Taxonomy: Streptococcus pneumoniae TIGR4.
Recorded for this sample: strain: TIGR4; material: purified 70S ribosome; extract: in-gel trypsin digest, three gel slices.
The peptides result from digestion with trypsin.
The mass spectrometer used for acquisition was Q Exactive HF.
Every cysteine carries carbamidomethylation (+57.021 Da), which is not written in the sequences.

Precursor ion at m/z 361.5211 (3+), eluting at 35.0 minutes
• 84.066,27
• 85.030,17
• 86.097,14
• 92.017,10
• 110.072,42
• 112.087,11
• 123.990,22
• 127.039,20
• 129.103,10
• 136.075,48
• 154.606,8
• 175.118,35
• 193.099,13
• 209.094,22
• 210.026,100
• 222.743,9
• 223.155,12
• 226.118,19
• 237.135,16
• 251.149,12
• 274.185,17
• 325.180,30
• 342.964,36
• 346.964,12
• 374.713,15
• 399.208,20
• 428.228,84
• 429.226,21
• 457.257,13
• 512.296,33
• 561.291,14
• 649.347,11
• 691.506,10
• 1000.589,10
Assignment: NGYVHLHSR
Estimated confidence: 0.99
Modified residues: none
Molecular formula: C47H71N17O13
Monoisotopic mass: 1081.5417 Da
Backbone bonds with an ion: 5 of 8
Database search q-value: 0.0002
Source protein: DNA-directed RNA polymerase subunit beta' (rpoC, Q97NQ8)
Location: 529-537
Organism: Streptococcus pneumoniae
Precursor neutral mass: 1081.541 Da
Order not shown by the fragments: N1-Y3, H7-S8
Explained peaks: 136.075: immonium Y, 110.072: immonium H, 175.118: y1, 512.296: y4, 325.180: y5(2+), 399.208: y3, 374.713: y6(2+), 86.097: immonium L/I, 649.347: y5, 112.087: immonium R-NH3